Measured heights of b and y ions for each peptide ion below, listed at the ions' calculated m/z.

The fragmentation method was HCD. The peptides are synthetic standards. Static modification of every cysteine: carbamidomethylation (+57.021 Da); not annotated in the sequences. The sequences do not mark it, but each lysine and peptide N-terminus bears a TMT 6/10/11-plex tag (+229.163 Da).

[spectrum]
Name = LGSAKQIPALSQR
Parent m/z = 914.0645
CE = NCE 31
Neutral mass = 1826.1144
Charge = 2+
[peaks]
(671.383 1000) y6; (1156.745 740) b7; (175.119 530) y1;
(343.254 430) b1; (1043.661 420) b6; (742.941 380) y12++;
(1484.875 340) y12; (578.876 220) b7++; (784.468 210) y7;
(912.526 210) y8; (390.210 170) y3; (827.009 170) b12++;
(400.276 150) b2; (719.463 130) b10++; (1269.784 130) y9;
(558.345 120) b4; (303.178 110) y2; (487.308 110) b3;
(1324.835 110) b9; (522.334 100) b6++; (662.921 100) b9++;
(714.430 100) y11++; (1437.919 100) b10; (1340.821 90) y10;
(762.979 70) b11++; (503.294 60) y4; (635.396 60) y9++;
(574.331 40) y5

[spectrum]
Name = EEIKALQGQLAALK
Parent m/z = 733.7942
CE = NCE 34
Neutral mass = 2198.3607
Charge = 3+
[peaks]
(728.432 1000) b9++; (635.892 430) b7++; (784.974 380) b10++;
(631.434 370) y4; (571.863 310) b6++; (560.397 270) y3;
(376.276 260) y1; (820.493 260) b11++; (744.518 200) y5;
(489.360 190) y2; (515.321 180) b5++; (856.011 160) b12++;
(664.403 150) b8++; (929.598 140) y7; (479.802 100) b4++;
(488.255 90) b2; (359.213 70) b1; (800.022 60) y11++;
(1057.657 60) y8; (912.553 50) b13++; (872.577 40) y6;
(921.085 40) y13++; (601.339 30) b3; (958.597 20) b4;
(1142.719 20) b6; (1170.741 20) y9; (1241.778 20) y10;
(1029.635 10) b5

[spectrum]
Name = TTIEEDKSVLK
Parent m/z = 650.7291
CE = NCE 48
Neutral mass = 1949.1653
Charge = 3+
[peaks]
(376.276 1000) y1; (331.218 860) b1; (432.266 860) b2;
(489.360 510) y2; (674.392 320) b4; (918.462 310) b6;
(545.350 280) b3; (588.428 180) y3; (516.863 160) y5++;
(803.435 120) b5; (638.363 50) b7++; (681.879 50) b8++;
(731.414 50) b9++; (574.376 20) y6++; (703.419 20) y8++

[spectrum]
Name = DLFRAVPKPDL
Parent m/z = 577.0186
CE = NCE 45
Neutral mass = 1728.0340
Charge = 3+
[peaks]
(458.281 1000) b2; (345.197 979) b1; (381.229 804) b4++;
(798.492 505) y5; (605.350 454) b3; (344.182 402) y3;
(701.440 289) y4; (692.929 227) y10++; (416.748 196) b5++;
(636.387 175) y9++; (761.451 165) b4; (693.437 155) b8++;
(466.282 144) b6++; (931.556 124) b6; (247.129 93) y2

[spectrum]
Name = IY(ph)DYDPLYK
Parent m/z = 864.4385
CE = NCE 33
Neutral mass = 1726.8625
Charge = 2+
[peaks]
(749.476 1000) y4; (979.401 740) b5; (376.276 340) y1;
(701.311 280) b3; (539.339 190) y2; (343.254 170) b1;
(1027.566 90) y6; (586.284 50) b2; (1189.538 40) b7;
(652.423 30) y3; (1352.601 30) b8; (1385.623 30) y8;
(1142.593 20) y7

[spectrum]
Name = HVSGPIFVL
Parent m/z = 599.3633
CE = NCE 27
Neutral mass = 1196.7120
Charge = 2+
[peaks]
(484.282 1000) b7++; (410.748 770) b6++; (533.816 260) b8++;
(820.488 210) b6; (967.556 210) b7; (231.170 100) y2;
(354.206 90) b5++; (610.351 50) b4; (378.239 30) y3;
(466.298 30) b2; (553.330 30) b3; (132.102 20) y1;
(367.229 20) b1; (1066.625 20) b8; (588.376 10) y5